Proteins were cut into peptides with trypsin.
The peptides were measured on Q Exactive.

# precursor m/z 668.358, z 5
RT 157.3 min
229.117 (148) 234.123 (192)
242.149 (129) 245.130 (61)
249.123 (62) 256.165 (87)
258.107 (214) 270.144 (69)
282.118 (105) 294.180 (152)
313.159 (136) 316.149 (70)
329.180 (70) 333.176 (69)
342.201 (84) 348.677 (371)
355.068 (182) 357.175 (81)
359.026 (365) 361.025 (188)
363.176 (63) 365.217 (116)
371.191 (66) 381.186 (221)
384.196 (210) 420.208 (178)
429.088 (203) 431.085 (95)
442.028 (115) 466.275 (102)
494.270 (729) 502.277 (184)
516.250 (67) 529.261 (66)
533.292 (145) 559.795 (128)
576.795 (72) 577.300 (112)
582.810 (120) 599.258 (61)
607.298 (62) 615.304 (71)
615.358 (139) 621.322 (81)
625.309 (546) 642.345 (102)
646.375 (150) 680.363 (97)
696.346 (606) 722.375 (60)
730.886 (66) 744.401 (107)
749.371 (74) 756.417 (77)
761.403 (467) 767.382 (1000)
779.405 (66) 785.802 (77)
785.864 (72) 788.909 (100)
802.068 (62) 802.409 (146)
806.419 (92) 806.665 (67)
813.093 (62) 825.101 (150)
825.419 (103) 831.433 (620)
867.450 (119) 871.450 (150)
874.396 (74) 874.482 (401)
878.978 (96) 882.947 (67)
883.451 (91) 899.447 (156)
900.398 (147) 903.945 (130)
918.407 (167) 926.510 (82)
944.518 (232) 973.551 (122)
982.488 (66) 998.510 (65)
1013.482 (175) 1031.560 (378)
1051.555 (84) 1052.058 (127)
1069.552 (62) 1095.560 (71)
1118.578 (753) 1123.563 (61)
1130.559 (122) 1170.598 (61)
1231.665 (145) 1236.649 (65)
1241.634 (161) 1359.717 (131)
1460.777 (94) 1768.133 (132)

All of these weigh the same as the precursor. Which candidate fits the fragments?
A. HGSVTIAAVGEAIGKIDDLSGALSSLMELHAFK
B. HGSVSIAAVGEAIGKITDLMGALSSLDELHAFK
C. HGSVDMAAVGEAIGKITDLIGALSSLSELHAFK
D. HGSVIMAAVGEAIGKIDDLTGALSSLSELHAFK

Candidate D: HGSVIMAAVGEAIGKIDDLTGALSSLSELHAFK. Matched b and y ions by option: 7 for A, 7 for B, 15 for C and 25 for D.

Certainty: confident
Peak assignments: {"229.12": "int. ID", "242.15": "int. AAV", "245.13": "int. IM", "258.11": "int. GEA", "282.12": "b3", "294.18": "y2", "313.16": "b6++", "329.18": "int. GALS", "348.68": "b7++", "357.18": "int. AVGE", "363.18": "b4-H2O", "365.22": "y3", "371.19": "int. GEAI", "381.19": "b4", "384.20": "b8++", "466.28": "a5", "494.27": "b5", "502.28": "y4", "559.80": "y10++", "607.30": "b6-H2O", "615.36": "y5", "625.31": "b6", "680.36": "y13++", "696.35": "b7", "722.38": "y14-NH3++", "730.89": "y14++", "744.40": "y6", "749.37": "b8-H2O", "767.38": "b8", "831.43": "y7", "882.95": "b18++", "883.45": "b18++ isotope", "926.51": "y8-H2O", "944.52": "y8", "1051.56": "y20++", "1052.06": "y20++ isotope", "1118.58": "y10", "1231.67": "y11", "1359.72": "y13", "1460.78": "y14"}